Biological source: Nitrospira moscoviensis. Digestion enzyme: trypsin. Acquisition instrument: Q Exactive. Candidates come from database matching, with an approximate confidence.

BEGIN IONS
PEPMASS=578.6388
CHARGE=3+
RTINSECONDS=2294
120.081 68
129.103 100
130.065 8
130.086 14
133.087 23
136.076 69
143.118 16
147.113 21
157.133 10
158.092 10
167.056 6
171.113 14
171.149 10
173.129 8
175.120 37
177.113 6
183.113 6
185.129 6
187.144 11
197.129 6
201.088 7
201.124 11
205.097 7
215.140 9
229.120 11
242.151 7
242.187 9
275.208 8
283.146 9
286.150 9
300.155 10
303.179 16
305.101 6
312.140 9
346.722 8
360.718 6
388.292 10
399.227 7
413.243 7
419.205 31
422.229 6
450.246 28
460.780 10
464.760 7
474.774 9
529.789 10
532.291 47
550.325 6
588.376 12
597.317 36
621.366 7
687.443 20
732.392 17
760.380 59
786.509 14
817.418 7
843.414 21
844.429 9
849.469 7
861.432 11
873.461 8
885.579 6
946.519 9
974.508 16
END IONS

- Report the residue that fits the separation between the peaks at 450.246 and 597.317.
  Delta = 147.071; match: phenylalanine (F) (residue mass 147.068).

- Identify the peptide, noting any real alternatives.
  RFDLPMTLYFFGAR
Confidence: 90%

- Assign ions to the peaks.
  120.081: imm(F) | 136.076: imm(Y) | 158.092: y1-NH3 | 175.120: y1 | 187.144: int TL-CO | 197.129: int TL-H2O | 201.124: int DL-CO | 205.097: int FG | 215.140: int TL | 229.120: int DL | 286.150: y3-NH3 | 303.179: y3 | 419.205: b3 | 450.246: y4 | 532.291: b4 | 597.317: y5 | 732.392: a6 | 760.380: b6 | 843.414: b7-H2O | 861.432: b7 | 873.461: y7 | 946.519: a8 | 974.508: b8

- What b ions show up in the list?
  b3, b4, b6, b7 and b8.

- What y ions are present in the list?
  y1, y3, y4, y5 and y7.

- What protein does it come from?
  Lipoprotein (NITMOv2_1120, A0A0K2G9A4), residues 134 to 147.